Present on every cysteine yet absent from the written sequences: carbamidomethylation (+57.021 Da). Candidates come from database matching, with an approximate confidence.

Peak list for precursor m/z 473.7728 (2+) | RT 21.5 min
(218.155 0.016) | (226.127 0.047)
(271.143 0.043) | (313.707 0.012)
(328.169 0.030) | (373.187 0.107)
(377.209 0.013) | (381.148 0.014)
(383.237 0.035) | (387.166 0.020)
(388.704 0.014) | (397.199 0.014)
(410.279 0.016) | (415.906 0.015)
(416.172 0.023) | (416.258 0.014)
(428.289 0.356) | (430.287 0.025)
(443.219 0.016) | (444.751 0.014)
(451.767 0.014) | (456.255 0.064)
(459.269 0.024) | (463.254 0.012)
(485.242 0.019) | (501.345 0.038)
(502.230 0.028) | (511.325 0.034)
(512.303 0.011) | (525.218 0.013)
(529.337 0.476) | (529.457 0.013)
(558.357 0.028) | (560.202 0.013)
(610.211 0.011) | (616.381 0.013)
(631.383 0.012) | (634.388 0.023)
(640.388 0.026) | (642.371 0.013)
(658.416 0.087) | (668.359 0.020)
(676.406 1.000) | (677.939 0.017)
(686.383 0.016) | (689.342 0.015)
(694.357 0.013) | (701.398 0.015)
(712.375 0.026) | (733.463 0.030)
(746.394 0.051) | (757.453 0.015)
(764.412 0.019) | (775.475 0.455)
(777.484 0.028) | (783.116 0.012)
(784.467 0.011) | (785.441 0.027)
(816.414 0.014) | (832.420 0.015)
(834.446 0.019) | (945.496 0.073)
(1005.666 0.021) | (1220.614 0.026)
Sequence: GNVFTPLAK
Probability: 0.99
Intensity explained: 65%
Bond coverage: 4 of 8
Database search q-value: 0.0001
Observed mass: 945.531 Da
Stretches of unproven order: G1-N2, P6-K9
Peak labels:
* 271.143 = b3
* 410.279 = y4-H2O
* 428.289 = y4
* 502.230 = b5-NH3
* 511.325 = y5-H2O
* 529.337 = y5
* 676.406 = y6
* 712.375 = b7-NH3
* 775.475 = y7

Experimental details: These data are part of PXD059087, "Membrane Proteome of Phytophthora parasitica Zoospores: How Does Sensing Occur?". Biological source: Phytophthora nicotianae. Conditions of this sample: material: zoospore flagella membrane fraction; time: zoospore stage; medium: V8 liquid medium, then 2% water agar for 7 days, zoospores released in water; extract: membrane-enriched (Mem-PER), SDS-PAGE gel band in-gel tryptic digest. Protease used: trypsin. The instrument was timsTOF Pro.